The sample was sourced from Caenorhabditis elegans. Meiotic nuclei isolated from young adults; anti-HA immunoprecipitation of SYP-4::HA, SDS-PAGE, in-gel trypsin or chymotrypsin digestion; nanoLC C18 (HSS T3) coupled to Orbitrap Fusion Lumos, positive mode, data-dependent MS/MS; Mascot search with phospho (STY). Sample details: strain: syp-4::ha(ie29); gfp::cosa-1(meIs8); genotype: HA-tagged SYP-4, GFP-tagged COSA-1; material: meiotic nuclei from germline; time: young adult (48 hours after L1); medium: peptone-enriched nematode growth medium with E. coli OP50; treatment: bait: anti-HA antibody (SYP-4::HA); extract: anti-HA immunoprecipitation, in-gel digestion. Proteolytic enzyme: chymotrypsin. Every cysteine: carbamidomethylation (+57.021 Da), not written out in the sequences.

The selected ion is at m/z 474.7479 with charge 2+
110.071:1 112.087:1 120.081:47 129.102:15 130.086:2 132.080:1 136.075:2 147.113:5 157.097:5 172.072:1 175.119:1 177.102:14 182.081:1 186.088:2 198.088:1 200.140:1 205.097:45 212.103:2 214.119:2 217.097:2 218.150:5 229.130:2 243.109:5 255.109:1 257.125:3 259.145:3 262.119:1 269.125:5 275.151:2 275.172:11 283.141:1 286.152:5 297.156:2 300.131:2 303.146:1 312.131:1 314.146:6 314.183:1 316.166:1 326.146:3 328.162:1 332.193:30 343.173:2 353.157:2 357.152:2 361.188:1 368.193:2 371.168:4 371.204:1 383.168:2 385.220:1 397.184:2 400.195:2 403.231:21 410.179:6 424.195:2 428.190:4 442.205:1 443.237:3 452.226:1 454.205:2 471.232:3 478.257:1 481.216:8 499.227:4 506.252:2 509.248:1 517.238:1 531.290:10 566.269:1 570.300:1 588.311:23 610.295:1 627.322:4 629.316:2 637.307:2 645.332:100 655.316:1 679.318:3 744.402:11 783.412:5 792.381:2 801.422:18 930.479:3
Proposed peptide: FGVGGGAAGGAK
Probability correct: 0.99
Mods: none | Chemical formula: C41H65N13O13 | Calculated monoisotopic mass: 947.4825 Da | Mass error: -1.3 ppm | Backbone bonds with an ion: 10 of 11 | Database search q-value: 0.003
Annotation: 147.113 (y1); 218.150 (y2); 275.172 (y3); 332.193 (y4); 403.231 (y5); 531.290 (y7); 588.311 (y8); 645.332 (y9); 744.402 (y10); 801.422 (y11); 205.097 (b2); 361.188 (b4); 129.102 (y1-H2O); 130.086 (y1-NH3); 200.140 (y2-H2O); 314.183 (y4-H2O); 286.152 (b3-H2O); 343.173 (b4-H2O); 400.195 (b5-H2O); 177.102 (a2); 157.097 (int(GV)); 172.072 (int(GGG)); 186.088 (int(GGA)); 214.119 (int(GVG)); 243.109 (int(GGGA)); 257.125 (int(GGAA)); 120.081 (imm. F)